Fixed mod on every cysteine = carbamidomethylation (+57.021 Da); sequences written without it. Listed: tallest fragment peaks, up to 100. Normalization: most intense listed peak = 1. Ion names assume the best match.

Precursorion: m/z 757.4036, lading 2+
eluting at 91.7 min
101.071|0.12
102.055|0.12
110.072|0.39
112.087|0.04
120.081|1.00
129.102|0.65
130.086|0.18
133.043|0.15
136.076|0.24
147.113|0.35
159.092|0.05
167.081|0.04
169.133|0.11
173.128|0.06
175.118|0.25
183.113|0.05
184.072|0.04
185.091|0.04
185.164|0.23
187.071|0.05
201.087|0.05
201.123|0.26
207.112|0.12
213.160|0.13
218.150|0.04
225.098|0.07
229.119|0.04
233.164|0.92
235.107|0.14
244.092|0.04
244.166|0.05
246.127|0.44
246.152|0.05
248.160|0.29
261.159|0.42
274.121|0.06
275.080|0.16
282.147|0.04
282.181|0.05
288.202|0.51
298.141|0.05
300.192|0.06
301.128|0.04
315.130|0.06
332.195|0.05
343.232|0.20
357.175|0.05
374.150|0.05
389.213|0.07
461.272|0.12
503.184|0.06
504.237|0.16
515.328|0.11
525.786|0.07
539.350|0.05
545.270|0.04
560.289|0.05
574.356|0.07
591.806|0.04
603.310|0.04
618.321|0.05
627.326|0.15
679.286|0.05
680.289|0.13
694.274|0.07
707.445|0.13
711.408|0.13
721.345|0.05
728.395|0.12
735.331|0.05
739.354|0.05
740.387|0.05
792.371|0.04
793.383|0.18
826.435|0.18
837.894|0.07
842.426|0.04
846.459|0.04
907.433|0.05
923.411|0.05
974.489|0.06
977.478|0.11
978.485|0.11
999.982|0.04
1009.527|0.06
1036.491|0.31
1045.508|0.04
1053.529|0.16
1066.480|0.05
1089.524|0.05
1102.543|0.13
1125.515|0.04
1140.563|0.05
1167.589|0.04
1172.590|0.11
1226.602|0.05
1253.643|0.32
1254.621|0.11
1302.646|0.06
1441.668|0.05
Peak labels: 101.07 Imm-Q, 110.07 Imm-H, 120.08 Imm-F, 129.10 y1-H2O, 130.09 y1-NH3, 147.11 y1, 173.13 int VT-CO, 183.11 int VT-H2O, 187.07 int AD, 201.12 int VT, 229.12 int LD, 233.16 a2, 244.09 int DQ, 248.16 y2, 261.16 b2, 315.13 int ADQ, 332.20 b3, 357.18 int DQL, 461.27 y4, 525.79 y9-NH3++, 574.36 y5, 591.81 y10++, 618.32 y11-H2O++, 627.33 y11++, 711.41 y6, 826.44 y7, 923.41 b8-NH3, 1036.49 b9-NH3, 1053.53 b9, 1167.59 b10, 1253.64 y11
Shortlist:
1. FIADQLDHLNVTK, probability 99%
Modifications: none
Molecular formula: C68H108N18O21
Monoisotopic mass: 1512.7936 Da
Error: -0.7 ppm
Intensity explained: 51%
Organism: Homo sapiens
Neutral mass: 1512.793 Da
Order not shown by the fragments: F1-I2, D4-L6

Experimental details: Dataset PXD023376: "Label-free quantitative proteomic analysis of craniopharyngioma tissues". Source organism: Homo sapiens. The sample: material: tumor tissue; clinical group: adamantinomatous craniopharyngioma. Digestion was done with trypsin. These are HCD spectra acquired on Q Exactive Plus.